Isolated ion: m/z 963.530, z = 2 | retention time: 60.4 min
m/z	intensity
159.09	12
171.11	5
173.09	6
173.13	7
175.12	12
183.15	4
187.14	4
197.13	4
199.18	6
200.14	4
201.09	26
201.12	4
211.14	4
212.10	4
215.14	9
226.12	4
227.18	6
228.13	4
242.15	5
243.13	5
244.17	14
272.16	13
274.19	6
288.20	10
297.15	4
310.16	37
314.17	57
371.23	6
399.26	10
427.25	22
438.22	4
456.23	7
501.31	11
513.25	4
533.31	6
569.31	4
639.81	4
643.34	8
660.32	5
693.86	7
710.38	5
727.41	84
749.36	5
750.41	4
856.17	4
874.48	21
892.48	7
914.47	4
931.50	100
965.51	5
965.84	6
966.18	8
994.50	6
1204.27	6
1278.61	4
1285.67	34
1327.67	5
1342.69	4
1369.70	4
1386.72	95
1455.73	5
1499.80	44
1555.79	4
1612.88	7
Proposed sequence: AELLITK(bio)GFPENIVR [0.90]
Elemental formula: C88H144N22O24S | Calculated mass: 1925.0445 Da | Explained intensity: 75% | Cleavages seen: 11 of 14 | Organism: Drosophila melanogaster
Peaks accounted for: 931.50 y8+, 1386.72 y10+, 727.41 y6+, 314.17 b3+, 1499.80 y11+, 1285.67 y9+, 201.09 b2+, 427.25 b4+, 874.48 y7+, 175.12 y1+, 501.31 y4+, 399.26 a4+, 215.14 internal IT, 643.34 y9++, 1612.88 y12+, 693.86 y10++, 456.23 internal TK(bio), 173.09 a2+, 274.19 y2+, 227.18 internal LL, 199.18 internal LL-CO, 243.13 internal EL, 660.32 internal TK(bio)GF, 710.38 y6-NH3+, 513.25 internal TK(bio)G, 187.14 internal IT-CO, 228.13 internal NI, 750.41 y11++, 197.13 internal IT-H2O, 1369.70 y10-NH3+, 200.14 internal NI-CO, 438.22 internal TK(bio)-H2O, 569.31 internal ITK(bio), 914.47 y8-NH3+

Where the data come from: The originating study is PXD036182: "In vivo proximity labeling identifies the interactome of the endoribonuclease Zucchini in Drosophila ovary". Sample from Drosophila melanogaster. Experimental condition: material: ovary; genotype: transgenic Zucchini-TurboID; treatment: bait: Zucchini-TurboID; extract: streptavidin-enriched biotinylated peptides. Enzymatic digestion was performed using trypsin. Fragmentation by HCD; spectra measured on Orbitrap Eclipse.